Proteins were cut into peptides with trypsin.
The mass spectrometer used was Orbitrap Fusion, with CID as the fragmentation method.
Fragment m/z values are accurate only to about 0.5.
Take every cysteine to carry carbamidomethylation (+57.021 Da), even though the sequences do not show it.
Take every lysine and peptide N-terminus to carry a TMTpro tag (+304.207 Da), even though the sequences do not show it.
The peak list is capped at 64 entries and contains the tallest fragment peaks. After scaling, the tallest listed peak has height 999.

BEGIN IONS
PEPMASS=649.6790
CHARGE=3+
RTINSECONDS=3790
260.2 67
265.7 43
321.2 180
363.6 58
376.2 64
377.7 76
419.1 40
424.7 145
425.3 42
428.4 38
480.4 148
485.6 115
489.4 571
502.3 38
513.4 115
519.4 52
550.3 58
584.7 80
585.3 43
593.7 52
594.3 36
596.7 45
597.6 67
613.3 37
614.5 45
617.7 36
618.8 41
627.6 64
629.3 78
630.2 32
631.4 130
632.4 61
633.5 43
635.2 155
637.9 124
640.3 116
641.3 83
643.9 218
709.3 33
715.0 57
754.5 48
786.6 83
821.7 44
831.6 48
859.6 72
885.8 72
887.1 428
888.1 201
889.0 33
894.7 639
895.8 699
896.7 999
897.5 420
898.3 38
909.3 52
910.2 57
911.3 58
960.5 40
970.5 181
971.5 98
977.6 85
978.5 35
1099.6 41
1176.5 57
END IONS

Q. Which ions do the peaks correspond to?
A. b3^2+ at 321.2; b1 at 376.2; y7^2+ at 424.7; y8-18^2+ at 480.4; y8^2+ at 489.4; y4-17 at 502.3; b2 at 513.4; y4 at 519.4; b7^2+ at 550.3; a3 at 613.3; y5-17 at 631.4; y5-17 M+1 at 632.4; prec-18^3+ at 643.9; b10^2+ at 715.0; b4 at 754.5; y13^2+ at 786.6; b13^2+ at 887.1; b6 at 970.5; b6 M+1 at 971.5; y8 at 977.6; y8 M+1 at 978.5; b7 at 1099.6

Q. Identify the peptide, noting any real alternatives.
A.
1. AHQITDESLESTRR: secure

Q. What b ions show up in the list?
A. b1, b2, b3, b4, b6, b7, b10 and b13.